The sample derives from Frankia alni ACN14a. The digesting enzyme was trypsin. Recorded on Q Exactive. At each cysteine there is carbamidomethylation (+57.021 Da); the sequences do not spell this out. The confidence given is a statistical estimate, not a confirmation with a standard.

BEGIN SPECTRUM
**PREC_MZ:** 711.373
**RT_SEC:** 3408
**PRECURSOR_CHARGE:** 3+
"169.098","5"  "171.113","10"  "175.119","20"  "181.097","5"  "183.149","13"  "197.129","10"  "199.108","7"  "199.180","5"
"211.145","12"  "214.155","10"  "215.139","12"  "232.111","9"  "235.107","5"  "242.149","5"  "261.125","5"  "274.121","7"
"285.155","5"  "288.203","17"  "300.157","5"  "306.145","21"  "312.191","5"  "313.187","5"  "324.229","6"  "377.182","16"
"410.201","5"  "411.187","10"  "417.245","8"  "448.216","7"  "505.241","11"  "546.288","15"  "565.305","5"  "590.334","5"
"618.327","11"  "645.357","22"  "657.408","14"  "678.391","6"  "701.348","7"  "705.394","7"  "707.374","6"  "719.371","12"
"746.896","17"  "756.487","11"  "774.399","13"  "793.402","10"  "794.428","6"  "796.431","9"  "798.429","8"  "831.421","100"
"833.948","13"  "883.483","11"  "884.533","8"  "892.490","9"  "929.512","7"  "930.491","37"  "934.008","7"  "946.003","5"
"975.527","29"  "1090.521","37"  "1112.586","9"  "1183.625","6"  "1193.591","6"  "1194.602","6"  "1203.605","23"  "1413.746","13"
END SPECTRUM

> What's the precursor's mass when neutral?
Taking the proton mass 1.00728 off the m/z and then multiplying by 3 gives 2131.097 Da.

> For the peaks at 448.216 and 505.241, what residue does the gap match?
The residue matching the gap of 57.025 is glycine (G), residue mass 57.021.

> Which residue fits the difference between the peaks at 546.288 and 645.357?
A residue mass of 99.068, that of valine (V), matches the observed gap of 99.069.

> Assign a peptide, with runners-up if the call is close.
AAYAAGITPILCVGEVEEIR
Probability correct: 99%

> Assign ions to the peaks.
175.12: y1
288.20: y2
417.25: y3
546.29: y4
645.36: y5
774.40: y6
831.42: y7
930.49: y8
1090.52: y9
1203.61: y10
1413.75: y12
707.37: y12++
306.15: b3
377.18: b4
448.22: b5
505.24: b6
618.33: b7
719.37: b8
929.51: b10
833.95: y15-H2O++
590.33: a7
171.11: int(GI)
181.10: int(TP-H2O)
183.15: int(PI-CO)
197.13: int(IT-H2O)
199.11: int(TP)
211.15: int(PI)
215.14: int(IT)
235.11: int(AY)
242.15: int(AGI)
274.12: int(LC)
312.19: int(ITP)
313.19: int(AAGI)
324.23: int(PIL)

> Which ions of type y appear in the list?
y1, y2, y3, y4, y5, y6, y7, y8, y9, y10 and y12.

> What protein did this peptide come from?
Triosephosphate isomerase (tpiA, Q0RH07), residues 146 to 165.

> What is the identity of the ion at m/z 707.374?
m/z 707.374 is identified as y12++, representing the last 12 residues (PILCVGEVEEIR), charge 2+.